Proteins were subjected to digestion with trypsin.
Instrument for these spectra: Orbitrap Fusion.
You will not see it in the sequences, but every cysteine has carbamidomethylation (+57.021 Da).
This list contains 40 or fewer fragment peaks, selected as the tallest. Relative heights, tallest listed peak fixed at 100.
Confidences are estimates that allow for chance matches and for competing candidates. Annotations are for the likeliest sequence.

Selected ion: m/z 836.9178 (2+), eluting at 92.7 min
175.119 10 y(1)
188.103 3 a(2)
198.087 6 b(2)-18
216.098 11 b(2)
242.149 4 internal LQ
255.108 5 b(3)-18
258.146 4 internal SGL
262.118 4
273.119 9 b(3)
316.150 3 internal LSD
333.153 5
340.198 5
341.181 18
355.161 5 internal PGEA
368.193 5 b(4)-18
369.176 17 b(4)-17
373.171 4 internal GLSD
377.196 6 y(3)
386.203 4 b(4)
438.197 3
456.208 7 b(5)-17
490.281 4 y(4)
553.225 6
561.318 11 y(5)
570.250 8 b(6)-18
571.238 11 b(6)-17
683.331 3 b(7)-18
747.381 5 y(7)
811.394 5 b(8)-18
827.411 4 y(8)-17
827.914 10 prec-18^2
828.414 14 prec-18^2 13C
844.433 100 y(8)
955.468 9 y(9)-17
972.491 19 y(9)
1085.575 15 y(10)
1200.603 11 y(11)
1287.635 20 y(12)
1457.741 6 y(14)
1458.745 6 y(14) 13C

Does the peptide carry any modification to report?
No.

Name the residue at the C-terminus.
R, arginine.

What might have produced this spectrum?
QSGLSDLQPGEALAMR 99%

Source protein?
Cold shock DNA-binding domain protein (SPO2140, Q5LRI8, Ruegeria pomeroyi), residues 138 to 153.

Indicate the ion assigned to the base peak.
m/z 844.433 is assigned as y(8), that is, the last 8 residues (PGEALAMR), charge 1+.

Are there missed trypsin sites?
Zero.

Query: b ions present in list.
b2, b3 and b4.